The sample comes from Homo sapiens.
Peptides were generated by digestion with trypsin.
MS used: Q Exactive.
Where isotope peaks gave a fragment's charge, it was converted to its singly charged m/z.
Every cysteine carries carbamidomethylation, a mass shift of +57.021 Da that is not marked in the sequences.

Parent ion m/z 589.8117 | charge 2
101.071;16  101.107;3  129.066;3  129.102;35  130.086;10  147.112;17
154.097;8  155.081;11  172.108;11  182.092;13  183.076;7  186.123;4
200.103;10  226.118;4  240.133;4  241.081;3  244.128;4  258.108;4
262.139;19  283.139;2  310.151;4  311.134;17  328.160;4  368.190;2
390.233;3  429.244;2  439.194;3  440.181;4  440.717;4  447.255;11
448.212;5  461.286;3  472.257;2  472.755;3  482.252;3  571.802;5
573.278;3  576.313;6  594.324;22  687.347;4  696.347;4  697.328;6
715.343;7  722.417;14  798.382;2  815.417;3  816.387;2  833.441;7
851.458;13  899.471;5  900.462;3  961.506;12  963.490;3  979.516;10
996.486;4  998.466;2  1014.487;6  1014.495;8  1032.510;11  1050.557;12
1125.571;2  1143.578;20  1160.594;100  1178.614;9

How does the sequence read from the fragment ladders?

Taking the precursor at m/z 589.8117 with its charge of 2+, we get a neutral mass of 1177.609 Da.

y ions in order from the C-terminus, measured from water plus a proton (19.018):
y1 147.112: +128.094 = K
y2 262.139: +115.027 = D
y3 390.233: +128.094 = K
y4 447.255: +57.022 = G
y5 594.324: +147.069 = F
y6 722.417: +128.093 = K
y7 851.458: +129.041 = E
y8 979.516: +128.058 = Q
y9 1050.557: +71.041 = A
Last y ion to MH+: 128.06 = Q

Reading the b ions from the N-terminus, with a proton (1.007) as the start:
b2 200.103: +199.096 = possibly A + Q (order not shown)
b3 328.160: +128.057 = Q
b(n) 1032.510: +704.350 = a gap of unknown composition
Beyond the last b ion, up to the whole peptide (MH+, less water): 128.10 = K

Sequence matched: QAQEKFGKDK (theoretical mass 1177.609 Da).

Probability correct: 99%
Fragment ions:
101.07	a1
101.11	immonium K
129.10	y1-H2O
130.09	y1-NH3
147.11	y1
172.11	a2
182.09	b2-H2O
183.08	b2-NH3
186.12	GK internal
200.10	b2
244.13	y2-H2O
258.11	QE internal
262.14	y2
310.15	b3-H2O
311.13	b3-NH3
328.16	b3
390.23	y3
429.24	y4-H2O
439.19	b4-H2O
440.18	b4-NH3
447.26	y4
461.29	KFGK internal
576.31	y5-H2O
594.32	y5
715.34	b6-NH3
722.42	y6
833.44	y7-H2O
851.46	y7
899.47	b8-H2O
900.46	b8-NH3
961.51	y8-H2O
979.52	y8
1014.50	b9-H2O
1032.51	b9
1050.56	y9
1178.61	p